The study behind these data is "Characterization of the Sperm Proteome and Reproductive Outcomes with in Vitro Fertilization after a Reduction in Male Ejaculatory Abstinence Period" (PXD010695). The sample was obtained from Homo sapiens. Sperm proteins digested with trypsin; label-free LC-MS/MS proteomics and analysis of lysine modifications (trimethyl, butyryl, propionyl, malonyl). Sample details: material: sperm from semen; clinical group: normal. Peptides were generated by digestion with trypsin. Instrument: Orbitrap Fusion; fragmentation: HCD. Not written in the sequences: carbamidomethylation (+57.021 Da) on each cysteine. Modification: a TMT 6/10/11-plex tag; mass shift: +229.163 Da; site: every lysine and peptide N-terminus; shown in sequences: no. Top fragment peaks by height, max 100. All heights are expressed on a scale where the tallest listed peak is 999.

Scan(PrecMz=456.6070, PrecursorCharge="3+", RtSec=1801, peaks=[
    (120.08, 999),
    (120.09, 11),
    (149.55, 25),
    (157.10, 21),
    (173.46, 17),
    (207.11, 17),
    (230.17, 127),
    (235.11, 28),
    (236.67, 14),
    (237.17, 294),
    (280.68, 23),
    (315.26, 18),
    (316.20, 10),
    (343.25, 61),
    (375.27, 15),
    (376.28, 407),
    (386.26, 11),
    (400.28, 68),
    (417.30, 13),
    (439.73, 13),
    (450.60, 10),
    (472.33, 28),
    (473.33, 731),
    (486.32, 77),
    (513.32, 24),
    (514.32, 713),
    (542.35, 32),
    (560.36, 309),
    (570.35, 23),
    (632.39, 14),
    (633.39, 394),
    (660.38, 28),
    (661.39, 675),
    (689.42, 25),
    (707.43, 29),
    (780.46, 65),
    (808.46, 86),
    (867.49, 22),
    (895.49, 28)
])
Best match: LGNFFSPK
Probability correct: 0.99
Mods: only the fixed ones
Elemental formula: C60[13C]8H104N12[15N]2O15
Matched intensity: 95%
Bonds covered: 7 of 7
Observed mass: 1366.799 Da
Residues whose order the peaks leave open: none
Peaks accounted for: immonium F 120.08 | internal FS-CO 207.11 | whole tag 230.17 | internal FS 235.11 | y2 2+ 237.17 | y3 2+ 280.68 | a1 315.26 | b1 343.25 | y1 376.28 | b2 400.28 | precursor-H2O 3+ 450.60 | y2 473.33 | a3 486.32 | b3 514.32 | y3-H2O 542.35 | y3 560.36 | a4 633.39 | b4 661.39 | y4-H2O 689.42 | y4 707.43 | a5 780.46 | b5 808.46 | a6 867.49 | b6 895.49